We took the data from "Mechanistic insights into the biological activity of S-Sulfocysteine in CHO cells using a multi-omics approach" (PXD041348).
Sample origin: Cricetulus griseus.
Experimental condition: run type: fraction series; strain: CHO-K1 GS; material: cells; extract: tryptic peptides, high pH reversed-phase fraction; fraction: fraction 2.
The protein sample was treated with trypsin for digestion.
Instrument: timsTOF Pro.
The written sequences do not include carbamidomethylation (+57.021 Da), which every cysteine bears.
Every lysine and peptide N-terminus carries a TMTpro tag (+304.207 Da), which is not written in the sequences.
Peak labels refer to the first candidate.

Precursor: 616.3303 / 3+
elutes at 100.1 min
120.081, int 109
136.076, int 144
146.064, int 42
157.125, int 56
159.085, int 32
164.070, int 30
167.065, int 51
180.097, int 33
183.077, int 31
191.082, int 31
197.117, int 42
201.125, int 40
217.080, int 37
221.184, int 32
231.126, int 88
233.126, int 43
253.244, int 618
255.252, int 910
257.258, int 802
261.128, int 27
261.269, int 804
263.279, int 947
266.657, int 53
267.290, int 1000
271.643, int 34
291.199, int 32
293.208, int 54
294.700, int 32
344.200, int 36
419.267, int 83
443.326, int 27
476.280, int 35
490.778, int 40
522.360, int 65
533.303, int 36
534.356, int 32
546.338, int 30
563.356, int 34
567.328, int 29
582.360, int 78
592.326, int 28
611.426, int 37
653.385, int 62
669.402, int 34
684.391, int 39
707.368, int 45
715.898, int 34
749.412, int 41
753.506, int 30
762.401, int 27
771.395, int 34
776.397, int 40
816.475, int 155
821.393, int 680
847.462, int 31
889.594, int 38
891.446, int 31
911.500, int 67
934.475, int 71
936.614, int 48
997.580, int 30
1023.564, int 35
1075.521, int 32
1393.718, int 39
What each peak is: y2 = 582.360; y3 = 653.385; y4 = 816.475; b2 = 476.280; b5 = 821.393; b6 = 934.475; imm Y = 136.076
Candidate: NGTEDLPYAMK
Probability correct: 0.35
Competing matches: other, 0.65